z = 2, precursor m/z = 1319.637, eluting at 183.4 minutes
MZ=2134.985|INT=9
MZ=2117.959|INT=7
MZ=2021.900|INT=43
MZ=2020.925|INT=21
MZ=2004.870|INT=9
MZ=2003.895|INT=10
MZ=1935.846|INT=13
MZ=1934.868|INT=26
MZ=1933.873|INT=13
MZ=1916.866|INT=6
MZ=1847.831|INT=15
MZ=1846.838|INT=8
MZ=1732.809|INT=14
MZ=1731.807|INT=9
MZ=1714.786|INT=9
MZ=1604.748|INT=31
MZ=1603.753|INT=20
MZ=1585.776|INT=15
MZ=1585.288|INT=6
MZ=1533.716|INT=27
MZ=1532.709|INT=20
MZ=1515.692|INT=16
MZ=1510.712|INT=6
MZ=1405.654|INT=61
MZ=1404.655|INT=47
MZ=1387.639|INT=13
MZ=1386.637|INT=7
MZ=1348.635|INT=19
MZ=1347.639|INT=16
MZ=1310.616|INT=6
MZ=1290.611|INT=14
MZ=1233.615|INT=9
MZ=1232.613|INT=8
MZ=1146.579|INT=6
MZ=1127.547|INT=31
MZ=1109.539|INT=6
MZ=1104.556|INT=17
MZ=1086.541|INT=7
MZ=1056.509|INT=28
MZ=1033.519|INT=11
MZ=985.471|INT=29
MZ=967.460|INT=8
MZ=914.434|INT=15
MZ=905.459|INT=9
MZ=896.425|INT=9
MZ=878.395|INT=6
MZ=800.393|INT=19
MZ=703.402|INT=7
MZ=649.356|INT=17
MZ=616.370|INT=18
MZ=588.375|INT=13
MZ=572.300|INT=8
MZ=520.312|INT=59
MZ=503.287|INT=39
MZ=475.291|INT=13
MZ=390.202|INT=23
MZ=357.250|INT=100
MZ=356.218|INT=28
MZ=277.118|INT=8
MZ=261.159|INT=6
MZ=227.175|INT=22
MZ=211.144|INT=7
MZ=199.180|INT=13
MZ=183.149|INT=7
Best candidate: LLEFLSSDQAQGGYAAANH(+15.99)EYPLK (moderate)
Neutral mass: 2637.259 Da
Fragment assignments: y3 357.25, y4 520.31, y5 649.36, b2 227.18, b3 356.22, b4 503.29, b5 616.37, b6 703.40, b8 905.46, b9 1033.52, b10 1104.56, b11 1232.61, b10-H2O 1086.54, a2 199.18, a4 475.29, a5 588.38, LEF internal 390.20, b11 13C 1233.62

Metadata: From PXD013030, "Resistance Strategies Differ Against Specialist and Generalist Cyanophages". Conditions of this sample: organism: Synechococcus; treatment: cyanophage infection. Enzyme used for proteolysis: trypsin. MS/MS on Q Exactive, fragmentation by HCD.